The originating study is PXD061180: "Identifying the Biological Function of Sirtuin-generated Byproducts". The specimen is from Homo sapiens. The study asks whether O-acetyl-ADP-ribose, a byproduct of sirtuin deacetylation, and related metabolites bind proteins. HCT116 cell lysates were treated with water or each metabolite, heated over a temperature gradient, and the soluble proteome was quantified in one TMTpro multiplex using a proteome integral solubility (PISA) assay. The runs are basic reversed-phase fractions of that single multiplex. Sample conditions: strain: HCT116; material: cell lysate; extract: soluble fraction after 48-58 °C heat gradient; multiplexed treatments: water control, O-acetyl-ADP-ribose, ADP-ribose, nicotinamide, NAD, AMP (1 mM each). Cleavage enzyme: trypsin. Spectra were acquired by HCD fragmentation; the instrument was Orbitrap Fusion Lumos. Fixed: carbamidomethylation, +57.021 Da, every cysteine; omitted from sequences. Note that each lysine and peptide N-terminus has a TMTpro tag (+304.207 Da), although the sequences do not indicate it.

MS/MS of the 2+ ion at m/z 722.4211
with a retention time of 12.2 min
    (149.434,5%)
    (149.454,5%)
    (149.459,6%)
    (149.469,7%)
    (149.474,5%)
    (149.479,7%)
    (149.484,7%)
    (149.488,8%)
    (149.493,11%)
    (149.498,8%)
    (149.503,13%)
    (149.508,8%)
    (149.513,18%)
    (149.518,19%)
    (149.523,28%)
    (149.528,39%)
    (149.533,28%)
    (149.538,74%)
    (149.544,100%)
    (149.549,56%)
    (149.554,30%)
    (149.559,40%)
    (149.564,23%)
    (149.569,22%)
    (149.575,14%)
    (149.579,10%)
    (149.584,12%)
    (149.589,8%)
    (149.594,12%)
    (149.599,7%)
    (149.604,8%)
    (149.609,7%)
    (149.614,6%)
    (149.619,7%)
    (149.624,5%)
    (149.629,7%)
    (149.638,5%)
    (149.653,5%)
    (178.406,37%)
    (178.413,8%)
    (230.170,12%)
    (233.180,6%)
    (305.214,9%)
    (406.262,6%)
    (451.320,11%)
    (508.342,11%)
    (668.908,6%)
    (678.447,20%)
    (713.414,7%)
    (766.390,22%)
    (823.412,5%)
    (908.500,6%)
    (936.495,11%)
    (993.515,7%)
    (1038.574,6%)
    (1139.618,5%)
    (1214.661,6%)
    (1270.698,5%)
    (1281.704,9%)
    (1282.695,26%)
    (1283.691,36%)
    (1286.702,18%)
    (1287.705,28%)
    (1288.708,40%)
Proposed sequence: TGSTDGIGK, probability 0.60 / other, probability 0.40
Observed mass: 1442.828 Da
What each peak is: whole tag at 305.214, b1 at 406.262, y1 at 451.320, y2 at 508.342, y4 at 678.447, p-H2O^2+ at 713.414, b5 at 766.390, b6 at 823.412, a7 at 908.500, b7 at 936.495, b8 at 993.515, y8 at 1038.574